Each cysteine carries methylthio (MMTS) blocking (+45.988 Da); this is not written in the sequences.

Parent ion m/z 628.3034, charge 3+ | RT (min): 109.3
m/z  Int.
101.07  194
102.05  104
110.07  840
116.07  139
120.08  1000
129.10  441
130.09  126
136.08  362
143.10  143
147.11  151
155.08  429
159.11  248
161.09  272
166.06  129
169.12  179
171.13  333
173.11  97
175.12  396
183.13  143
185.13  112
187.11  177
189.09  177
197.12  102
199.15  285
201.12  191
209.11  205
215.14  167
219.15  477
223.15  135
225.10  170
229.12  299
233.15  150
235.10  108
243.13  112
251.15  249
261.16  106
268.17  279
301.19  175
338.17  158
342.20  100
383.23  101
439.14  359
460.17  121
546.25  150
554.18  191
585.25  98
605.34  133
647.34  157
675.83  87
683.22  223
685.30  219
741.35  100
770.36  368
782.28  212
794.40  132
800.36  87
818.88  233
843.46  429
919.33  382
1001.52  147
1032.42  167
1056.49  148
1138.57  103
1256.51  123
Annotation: 175.12 y1 +R | 439.14 y3 +CD | 683.22 y5 +EN[Deamidated] | 782.28 y6 +V | 919.33 y7 +H | 460.17 y7++ | 1032.42 y8 +I | 585.25 y9++ +H | 1256.51 y10 +S | 685.30 y11++ +I | 770.36 y13++ +GI | 818.88 y14++ +P | 546.25 y14+++ | 219.15 a2 | 268.17 PGI internal | 605.34 PGIISH internal | 110.07 immonium H | 120.08 immonium F
Candidate: VFPGIISHIHVEN[Deamidated]CDR 0.99
Explained intensity: 41%
Observed mass: 1881.888 Da

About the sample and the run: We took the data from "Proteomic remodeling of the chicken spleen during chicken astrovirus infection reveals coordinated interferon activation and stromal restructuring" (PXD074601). Species of origin: Gallus gallus. The study asks how chicken astrovirus infection, linked to white chick syndrome, changes the spleen proteome. Twenty-one-day-old specific-pathogen-free White Leghorn chickens were orally infected with the virus or given PBS, and spleens taken 4 days later were compared by label-free quantitative proteomics and integrated with earlier RNA-seq data. Experimental condition: strain: specific-pathogen-free White Leghorn; material: spleen; time: 4 days post-infection. Cleaved with trypsin. Instrument: Q Exactive.